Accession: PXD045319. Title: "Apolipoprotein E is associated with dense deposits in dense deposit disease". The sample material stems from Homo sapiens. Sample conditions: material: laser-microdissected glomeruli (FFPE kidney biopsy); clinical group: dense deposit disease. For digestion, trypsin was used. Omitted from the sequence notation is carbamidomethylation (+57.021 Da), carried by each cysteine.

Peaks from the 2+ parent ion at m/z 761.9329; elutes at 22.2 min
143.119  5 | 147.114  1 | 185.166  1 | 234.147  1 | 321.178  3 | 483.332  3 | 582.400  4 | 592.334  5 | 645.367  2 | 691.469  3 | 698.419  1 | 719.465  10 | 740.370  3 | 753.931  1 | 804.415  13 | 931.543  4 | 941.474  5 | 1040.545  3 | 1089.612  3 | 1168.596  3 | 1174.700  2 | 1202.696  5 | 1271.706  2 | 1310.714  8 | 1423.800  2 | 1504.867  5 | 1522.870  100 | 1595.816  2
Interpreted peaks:
y1: 147.114
a2: 185.166
y2: 234.147
y3: 321.178
b4: 483.332
b5: 582.400
y6: 592.334
b12 2+: 645.367
a6: 691.469
b6: 719.465
y8: 804.415
b8: 931.543
y9: 941.474
y10: 1040.545
b10: 1089.612
y11: 1168.596
a11: 1174.700
b11: 1202.696
y12: 1310.714
y13: 1423.800
precursor: 1522.870
Ranking: {"VLK(me)QVHPDTGISSK": "probable, 90%"}
Mods: methylation on K3
Monoisotopic mass: 1521.8515 Da
Precursor mass error: -0.2 ppm
Share of listed intensity explained: 90%
Bond coverage: 11 of 13
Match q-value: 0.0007
Order taken from the database: P7-D8, T9-G10